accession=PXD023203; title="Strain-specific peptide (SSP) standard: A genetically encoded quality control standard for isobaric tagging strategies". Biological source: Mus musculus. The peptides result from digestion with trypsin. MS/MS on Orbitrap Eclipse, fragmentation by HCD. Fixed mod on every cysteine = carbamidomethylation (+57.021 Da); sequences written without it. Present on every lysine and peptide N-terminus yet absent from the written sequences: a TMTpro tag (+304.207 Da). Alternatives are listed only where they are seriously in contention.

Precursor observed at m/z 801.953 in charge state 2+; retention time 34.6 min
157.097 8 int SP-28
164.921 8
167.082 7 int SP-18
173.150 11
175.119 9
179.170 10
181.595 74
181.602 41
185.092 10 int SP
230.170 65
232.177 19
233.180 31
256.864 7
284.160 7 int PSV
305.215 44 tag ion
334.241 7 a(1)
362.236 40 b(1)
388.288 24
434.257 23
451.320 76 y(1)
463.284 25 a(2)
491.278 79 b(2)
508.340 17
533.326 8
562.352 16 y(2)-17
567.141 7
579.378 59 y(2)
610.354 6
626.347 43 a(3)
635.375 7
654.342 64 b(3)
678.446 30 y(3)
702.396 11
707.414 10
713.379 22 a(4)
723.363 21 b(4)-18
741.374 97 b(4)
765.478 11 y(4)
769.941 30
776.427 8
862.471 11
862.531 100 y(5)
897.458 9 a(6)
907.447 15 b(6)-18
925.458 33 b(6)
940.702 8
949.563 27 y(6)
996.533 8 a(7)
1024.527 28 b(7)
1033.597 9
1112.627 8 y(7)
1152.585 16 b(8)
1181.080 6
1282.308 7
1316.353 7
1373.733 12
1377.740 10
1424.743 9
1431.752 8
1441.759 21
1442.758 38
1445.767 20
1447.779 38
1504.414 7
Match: GEYSPSVQK
How sure: 99%
Modified residues: only the fixed ones
Elemental formula: C59[13C]14H117N13[15N]4O22
Monoisotopic mass: 1601.8910 Da
Explained intensity: 59%
Bonds covered: 8 of 8
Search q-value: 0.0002
Protein's organism: Mus musculus
Measured neutral mass: 1601.891 Da